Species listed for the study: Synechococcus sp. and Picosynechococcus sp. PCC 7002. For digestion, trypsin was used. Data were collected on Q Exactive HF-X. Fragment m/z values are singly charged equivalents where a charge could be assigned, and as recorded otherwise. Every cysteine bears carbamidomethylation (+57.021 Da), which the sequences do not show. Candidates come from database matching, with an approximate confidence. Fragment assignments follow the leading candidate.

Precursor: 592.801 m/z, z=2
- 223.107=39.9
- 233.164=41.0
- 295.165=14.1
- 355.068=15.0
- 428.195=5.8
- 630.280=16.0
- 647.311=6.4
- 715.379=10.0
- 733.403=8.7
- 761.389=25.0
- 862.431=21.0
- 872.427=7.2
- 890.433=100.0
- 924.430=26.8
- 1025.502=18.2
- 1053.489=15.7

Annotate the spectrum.
y2 295.17
y7 924.43
b6 761.39
b7 890.43
b8 1053.49
b7-H2O 872.43
a2 233.16
a7 862.43
a8 1025.50

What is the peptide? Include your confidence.
FITRNEEYI
Match confidence: very strong
Next best: none in contention

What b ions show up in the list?
b6, b7 and b8.